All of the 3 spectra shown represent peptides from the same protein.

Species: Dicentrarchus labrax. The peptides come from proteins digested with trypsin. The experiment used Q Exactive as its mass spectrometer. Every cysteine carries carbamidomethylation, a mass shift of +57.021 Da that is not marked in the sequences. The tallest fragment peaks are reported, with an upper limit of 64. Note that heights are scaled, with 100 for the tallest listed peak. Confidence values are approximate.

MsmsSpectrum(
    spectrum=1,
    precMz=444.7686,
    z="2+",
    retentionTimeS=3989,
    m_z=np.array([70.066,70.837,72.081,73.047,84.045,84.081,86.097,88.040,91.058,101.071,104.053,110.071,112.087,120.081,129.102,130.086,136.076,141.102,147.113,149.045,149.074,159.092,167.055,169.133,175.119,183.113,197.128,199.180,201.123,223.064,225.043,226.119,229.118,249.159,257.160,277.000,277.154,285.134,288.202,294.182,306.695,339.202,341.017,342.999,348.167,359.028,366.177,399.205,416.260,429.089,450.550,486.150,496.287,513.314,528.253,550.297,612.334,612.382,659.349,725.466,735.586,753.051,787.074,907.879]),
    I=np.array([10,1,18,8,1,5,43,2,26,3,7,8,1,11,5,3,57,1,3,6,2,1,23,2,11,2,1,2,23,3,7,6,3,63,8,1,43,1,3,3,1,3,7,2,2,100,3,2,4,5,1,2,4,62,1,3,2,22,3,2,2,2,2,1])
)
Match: YLVPQLR
Certainty: 99%
What each peak is:
70.066  immonium P
72.081  immonium V
84.045  immonium Q-NH3
86.097  immonium L/I
101.071  immonium Q
112.087  immonium R-NH3
136.076  immonium Y
169.133  internal VP-CO
175.119  y1
197.128  internal VP
226.119  internal PQ
249.159  a2
257.160  y4++
277.154  b2
288.202  y2
306.695  y5++
339.202  internal PQL
416.260  y3
496.287  y4-NH3
513.314  y4
612.382  y5
725.466  y6

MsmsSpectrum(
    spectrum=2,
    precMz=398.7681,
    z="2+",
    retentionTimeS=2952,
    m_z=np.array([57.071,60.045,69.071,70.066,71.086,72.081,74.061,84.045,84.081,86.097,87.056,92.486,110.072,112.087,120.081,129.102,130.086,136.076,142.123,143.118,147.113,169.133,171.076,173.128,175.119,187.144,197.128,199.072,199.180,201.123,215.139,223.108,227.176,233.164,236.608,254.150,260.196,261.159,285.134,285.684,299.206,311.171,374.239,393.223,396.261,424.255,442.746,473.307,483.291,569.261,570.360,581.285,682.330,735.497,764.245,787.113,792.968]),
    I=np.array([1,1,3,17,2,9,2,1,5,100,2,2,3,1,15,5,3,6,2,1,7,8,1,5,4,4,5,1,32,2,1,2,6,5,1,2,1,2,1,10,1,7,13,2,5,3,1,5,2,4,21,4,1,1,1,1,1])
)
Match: ILPVGGIK
Certainty: 99%
What each peak is:
70.066  immonium P
72.081  immonium V
84.081  immonium K-NH3
86.097  immonium L/I
129.102  y1-H2O
130.086  y1-NH3
147.113  y1
169.133  internal PV-CO
197.128  internal PV
199.180  a2
227.176  b2
254.150  internal PVG
260.196  y2
285.684  y6++
299.206  y3-H2O
311.171  internal PVGG
374.239  y4
424.255  internal PVGGI
473.307  y5
570.360  y6

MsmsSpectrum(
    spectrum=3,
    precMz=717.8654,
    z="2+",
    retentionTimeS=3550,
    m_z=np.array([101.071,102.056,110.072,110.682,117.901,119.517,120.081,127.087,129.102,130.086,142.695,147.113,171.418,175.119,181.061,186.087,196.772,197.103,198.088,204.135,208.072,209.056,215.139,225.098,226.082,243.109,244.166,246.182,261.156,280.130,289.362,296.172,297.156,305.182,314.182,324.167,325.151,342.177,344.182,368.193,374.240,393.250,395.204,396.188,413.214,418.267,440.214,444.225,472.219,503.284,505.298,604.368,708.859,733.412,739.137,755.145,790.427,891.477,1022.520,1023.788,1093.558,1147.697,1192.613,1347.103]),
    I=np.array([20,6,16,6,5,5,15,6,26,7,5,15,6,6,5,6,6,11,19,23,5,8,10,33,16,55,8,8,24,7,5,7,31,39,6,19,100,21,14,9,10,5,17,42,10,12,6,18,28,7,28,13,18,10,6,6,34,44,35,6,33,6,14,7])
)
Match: QNVAMTGEVSLTGK
Certainty: 99%
What each peak is:
101.071  a1
102.056  immonium E
129.102  y1-H2O
130.086  y1-NH3
147.113  y1
204.135  y2
215.139  internal LT
225.098  b2-H2O
226.082  b2-NH3
243.109  b2
305.182  y3
314.182  a3
324.167  b3-H2O
325.151  b3-NH3
342.177  b3
395.204  b4-H2O
396.188  b4-NH3
413.214  b4
418.267  y4
505.298  y5
604.368  y6
708.859  prec-H2O++
733.412  y7
790.427  y8
891.477  y9
1022.520  y10
1093.558  y11

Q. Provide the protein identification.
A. Lon protease homolog, mitochondrial (LONP1, A0A8P4G4S7).

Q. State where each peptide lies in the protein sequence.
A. YLVPQLR (727-733), QNVAMTGEVSLTGK (928-941), ILPVGGIK (942-949).

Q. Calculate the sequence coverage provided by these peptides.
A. 29 out of 1005 residues (3%).